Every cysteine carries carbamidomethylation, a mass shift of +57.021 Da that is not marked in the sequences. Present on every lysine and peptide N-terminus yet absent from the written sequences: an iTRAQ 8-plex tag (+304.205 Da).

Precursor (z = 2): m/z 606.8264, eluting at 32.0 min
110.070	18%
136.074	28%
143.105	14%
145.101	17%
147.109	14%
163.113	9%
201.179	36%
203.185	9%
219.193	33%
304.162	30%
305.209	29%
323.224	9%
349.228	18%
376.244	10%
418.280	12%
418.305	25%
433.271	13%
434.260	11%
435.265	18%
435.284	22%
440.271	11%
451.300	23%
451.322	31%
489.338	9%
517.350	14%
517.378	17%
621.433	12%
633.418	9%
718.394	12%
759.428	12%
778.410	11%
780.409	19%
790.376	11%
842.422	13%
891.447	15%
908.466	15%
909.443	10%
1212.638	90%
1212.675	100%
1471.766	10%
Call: LNMDLFR
ID confidence: 0.55
Alternatives: LACEFLR (prob. 0.35)
Different peptides fit this precursor.
Peak assignments, assuming the first: y3 435.265; b1 418.305; b4 778.410; precursor 1212.675; intact tag 305.209

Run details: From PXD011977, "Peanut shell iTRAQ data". The biological material was derived from Arachis hypogaea. Sample details: run type: fraction series; material: shell; extract: high-pH reversed-phase peptide fraction; itraq channels: mixed treatment conditions. Protease used: trypsin. The instrument used was TripleTOF 5600.